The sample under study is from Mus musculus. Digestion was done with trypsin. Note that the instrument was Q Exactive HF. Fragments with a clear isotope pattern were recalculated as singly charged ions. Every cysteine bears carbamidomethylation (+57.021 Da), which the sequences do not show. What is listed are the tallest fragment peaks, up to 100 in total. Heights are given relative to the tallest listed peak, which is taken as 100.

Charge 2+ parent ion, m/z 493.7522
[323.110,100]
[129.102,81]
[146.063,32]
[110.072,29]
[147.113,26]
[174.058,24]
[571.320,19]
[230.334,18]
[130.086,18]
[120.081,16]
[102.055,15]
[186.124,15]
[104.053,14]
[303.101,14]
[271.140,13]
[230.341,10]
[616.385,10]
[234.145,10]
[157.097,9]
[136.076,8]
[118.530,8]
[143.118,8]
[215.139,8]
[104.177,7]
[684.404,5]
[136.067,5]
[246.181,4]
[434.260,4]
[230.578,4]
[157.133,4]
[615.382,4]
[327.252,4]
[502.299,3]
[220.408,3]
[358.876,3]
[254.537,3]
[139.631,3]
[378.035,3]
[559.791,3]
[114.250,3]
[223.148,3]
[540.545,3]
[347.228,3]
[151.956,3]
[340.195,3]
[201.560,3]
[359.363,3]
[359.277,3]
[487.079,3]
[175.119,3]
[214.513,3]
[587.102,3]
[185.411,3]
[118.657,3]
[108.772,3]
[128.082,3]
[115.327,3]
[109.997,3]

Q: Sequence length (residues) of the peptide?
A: Peptide length = 8 residues.

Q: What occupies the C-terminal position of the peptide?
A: K (lysine).

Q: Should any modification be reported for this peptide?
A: Yes. Present: acetylation on the N-terminus.

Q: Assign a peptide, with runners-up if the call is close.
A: [+42.0106]-MELHSLSK (very strong, 99%)

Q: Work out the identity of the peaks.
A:
- imm. E, 102.055
- imm. M, 104.053
- imm. H, 110.072
- y1-H2O, 129.102
- y1-NH3, 130.086
- a1, 146.063
- y1, 147.113
- b1, 174.058
- y2, 234.145
- b2, 303.101
- y3, 347.228
- y4, 434.260
- y5, 571.320
- y6, 684.404

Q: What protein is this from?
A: Transmembrane protein 74 (Tmem74, Q8BQU7), residues 1 to 8.

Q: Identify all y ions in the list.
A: y1, y2, y3, y4, y5 and y6.

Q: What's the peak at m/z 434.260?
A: What appears at m/z 434.260 is y4, namely the last 4 residues (SLSK), charge 1+.